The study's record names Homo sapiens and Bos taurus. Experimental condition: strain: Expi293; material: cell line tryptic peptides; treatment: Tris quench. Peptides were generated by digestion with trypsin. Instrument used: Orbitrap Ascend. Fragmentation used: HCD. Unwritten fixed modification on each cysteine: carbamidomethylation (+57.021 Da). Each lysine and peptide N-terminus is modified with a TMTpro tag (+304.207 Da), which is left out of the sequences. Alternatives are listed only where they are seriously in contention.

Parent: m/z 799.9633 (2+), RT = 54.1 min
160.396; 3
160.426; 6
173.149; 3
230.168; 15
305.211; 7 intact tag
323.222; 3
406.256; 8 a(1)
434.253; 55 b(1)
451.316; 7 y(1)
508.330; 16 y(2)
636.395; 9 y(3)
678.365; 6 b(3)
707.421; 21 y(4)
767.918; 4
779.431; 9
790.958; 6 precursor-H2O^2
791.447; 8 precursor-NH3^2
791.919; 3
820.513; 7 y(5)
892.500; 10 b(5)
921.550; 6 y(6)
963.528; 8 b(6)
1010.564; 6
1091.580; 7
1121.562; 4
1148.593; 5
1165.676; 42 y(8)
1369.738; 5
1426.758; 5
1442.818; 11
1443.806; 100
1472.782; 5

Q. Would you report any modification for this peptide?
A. No.

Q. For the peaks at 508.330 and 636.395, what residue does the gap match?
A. Peak-to-peak difference 128.065; matches glutamine (Q), residue mass 128.059.

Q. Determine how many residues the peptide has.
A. It contains 9 residues.

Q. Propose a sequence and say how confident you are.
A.
#1 EPFTIAQGK (0.99)